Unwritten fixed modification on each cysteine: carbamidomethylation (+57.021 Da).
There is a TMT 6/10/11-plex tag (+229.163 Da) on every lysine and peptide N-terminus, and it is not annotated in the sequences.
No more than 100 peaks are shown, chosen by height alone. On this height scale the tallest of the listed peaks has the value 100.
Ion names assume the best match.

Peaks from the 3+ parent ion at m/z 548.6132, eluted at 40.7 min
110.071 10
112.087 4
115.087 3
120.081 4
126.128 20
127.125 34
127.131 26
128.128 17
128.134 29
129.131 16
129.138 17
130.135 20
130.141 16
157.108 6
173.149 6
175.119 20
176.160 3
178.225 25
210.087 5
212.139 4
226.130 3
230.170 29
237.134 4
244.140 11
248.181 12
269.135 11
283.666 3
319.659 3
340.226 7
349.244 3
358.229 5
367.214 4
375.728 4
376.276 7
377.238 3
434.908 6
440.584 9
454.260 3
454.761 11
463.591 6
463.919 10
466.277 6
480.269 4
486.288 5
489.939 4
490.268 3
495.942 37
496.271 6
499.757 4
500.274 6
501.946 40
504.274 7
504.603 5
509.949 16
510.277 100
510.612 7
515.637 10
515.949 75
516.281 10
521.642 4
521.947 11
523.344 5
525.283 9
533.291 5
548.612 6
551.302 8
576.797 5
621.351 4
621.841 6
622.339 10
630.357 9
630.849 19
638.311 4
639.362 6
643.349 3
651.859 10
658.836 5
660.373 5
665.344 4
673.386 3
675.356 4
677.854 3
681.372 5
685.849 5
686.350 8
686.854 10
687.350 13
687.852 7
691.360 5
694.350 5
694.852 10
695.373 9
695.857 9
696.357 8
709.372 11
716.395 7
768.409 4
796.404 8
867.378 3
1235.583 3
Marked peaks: 175.119 y(1); 377.238 b(1); 551.302 b(3); 622.339 b(4); 709.372 b(5); 796.404 b(6); 525.283 b(8)^2+; 651.859 b(10)^2+; 157.108 y(1)-H2O; 244.140 y(2)-H3PO4; 375.728 y(6)-H3PO4^2+; 533.291 b(3)-H2O; 691.360 b(5)-H2O; 643.349 b(10)-NH3^2+; 349.244 a(1); 681.372 a(5); 768.409 a(6); 515.949 precursor-H3PO4^3+; 548.612 precursor^3+; 112.087 imm R-NH3; 120.081 imm F; 230.170 intact tag; 126.128 reporter ion; 127.125 reporter ion; 127.131 reporter ion; 128.128 reporter ion; 128.134 reporter ion; 129.131 reporter ion; 129.138 reporter ion; 130.135 reporter ion; 130.141 reporter ion; 516.281 precursor-H3PO4^3+ isotope
Potential peptides:
#1 FSSASSPRPRS(+79.97)R (0.99)
Molecular formula: C63[13C]4H112N22[15N]O23P | Monoisotopic mass: 1642.8144 Da | Precursor mass error: +2.1 ppm | Matched intensity: 42% | Bond coverage: 8 of 11 | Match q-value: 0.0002 | Protein: NHS-like protein 3 (Nhsl3, A2A7S8) | Location: 335-346 | Protein's organism: Mus musculus | Neutral mass: 1642.818 Da

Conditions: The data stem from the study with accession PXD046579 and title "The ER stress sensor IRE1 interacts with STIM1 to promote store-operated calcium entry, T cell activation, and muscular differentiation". Sample from Mus musculus. Sample details: strain: mouse embryonic fibroblasts; material: cells; medium: 25 mM glucose medium; extract: Fe-NTA phosphopeptide enrichment; mixed genotypes: IRE1 knockout and IRE1 knockout with IRE1-HA re-expression. Proteins were proteolysed with trypsin. Recorded with HCD fragmentation (instrument: Orbitrap Fusion Lumos).